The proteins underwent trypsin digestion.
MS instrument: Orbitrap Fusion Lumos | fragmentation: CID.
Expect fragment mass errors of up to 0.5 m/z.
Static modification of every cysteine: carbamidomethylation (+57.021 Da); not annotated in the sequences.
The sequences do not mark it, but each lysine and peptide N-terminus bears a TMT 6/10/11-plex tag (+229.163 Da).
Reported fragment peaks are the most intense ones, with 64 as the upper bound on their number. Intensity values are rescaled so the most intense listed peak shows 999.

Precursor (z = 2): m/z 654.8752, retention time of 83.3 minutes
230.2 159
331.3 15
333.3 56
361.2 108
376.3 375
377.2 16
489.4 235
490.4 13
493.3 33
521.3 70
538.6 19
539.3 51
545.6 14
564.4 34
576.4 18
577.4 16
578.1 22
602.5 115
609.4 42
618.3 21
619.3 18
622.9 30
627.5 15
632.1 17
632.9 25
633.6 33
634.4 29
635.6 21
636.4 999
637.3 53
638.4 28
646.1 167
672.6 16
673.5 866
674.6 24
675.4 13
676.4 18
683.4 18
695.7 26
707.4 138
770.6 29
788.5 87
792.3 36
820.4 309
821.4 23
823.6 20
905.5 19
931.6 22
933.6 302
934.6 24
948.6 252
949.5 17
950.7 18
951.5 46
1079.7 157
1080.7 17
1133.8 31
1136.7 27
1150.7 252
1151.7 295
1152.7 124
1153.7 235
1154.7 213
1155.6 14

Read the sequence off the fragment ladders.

The 2+ precursor ion, m/z 654.8752, has neutral mass 1307.736 Da.

y series, read from the C-terminus, beginning at water plus a proton (19.018):
y1 376.3: +357.3 = K(+229.16)
y2 489.4: +113.1 = L/I
y3 602.5: +113.1 = L/I
y4 673.5: +71.0 = A
y5 788.5: +115.0 = D
y6 948.6: +160.1 = C(+57.02)
Whole peptide (MH+) minus the last y ion: 360.1 = M with the terminal +229.16

For the b series, read from the N-terminus and start from a proton (1.007):
b1 361.2: +360.2 = M with the terminal +229.16
b2 521.3: +160.1 = C(+57.02)
b3 636.4: +115.1 = D
b4 707.4: +71.0 = A
b5 820.4: +113.0 = L/I
b6 933.6: +113.2 = L/I
Delta (MH+ - H2O - last b): 357.1 = K(+229.16)

The peptide that matches is MCDALIK, with a calculated mass of 1307.735 Da. The mass differences alone cannot distinguish L from I.

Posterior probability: 99%
Ion assignments:
636.4,b3
673.5,y4
376.3,y1
820.4,b5
933.6,b6
948.6,y6
489.4,y2
646.1,prec-H2O 2+
707.4,b4
602.5,y3
361.2,b1
788.5,y5
521.3,b2
333.3,a1
637.3,b3 isotope
493.3,a2
770.6,y5-H2O
934.6,b6 isotope
674.6,y4 isotope
821.4,b5 isotope
931.6,y6-NH3
618.3,b3-H2O
949.5,y6 isotope
377.2,y1 isotope
490.4,y2 isotope